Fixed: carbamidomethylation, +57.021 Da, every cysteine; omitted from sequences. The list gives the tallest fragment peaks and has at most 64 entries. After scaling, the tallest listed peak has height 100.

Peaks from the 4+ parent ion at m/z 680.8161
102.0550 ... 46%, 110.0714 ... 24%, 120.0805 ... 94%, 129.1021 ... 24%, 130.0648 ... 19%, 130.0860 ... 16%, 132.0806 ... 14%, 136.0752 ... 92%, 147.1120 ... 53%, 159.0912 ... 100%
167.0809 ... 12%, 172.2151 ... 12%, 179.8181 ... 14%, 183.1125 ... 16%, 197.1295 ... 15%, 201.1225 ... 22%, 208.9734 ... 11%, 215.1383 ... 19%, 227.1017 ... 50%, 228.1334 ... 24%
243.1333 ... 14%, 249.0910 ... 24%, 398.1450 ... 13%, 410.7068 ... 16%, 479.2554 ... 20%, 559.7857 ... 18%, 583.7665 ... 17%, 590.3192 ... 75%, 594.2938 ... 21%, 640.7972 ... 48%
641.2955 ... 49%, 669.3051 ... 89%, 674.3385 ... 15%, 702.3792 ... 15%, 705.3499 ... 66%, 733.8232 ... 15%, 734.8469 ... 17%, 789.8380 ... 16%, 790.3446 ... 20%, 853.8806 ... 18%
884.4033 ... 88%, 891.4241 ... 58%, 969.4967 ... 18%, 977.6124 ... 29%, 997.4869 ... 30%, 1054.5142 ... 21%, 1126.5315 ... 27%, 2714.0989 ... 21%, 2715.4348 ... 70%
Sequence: M(ox)EPRAPWIEQEGPEYWDGETRK (secure, 99%)
Chemical formula: C120H174N32O39S
Observed mass: 2719.235 Da
Peak labels: 102.0550 immonium E | 129.1021 y1-H2O | 130.0860 y1-NH3 | 136.0752 immonium Y | 147.1120 y1 | 159.0912 immonium W | 215.1383 int IE-CO | 227.1017 int EP | 243.1333 int IE | 249.0910 a2 | 590.3192 y5 | 640.7972 y10^2+ | 641.2955 y10^2+ M+1 | 669.3051 y11^2+ | 705.3499 y6 | 733.8232 y12^2+ | 884.4033 b7 | 891.4241 y7 | 969.4967 a8 | 997.4869 b8 | 1126.5315 b9

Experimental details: The sample was taken from Homo sapiens. Sample conditions: method: Q Exactive, LC-MS/MS. The spectra were recorded with HCD fragmentation.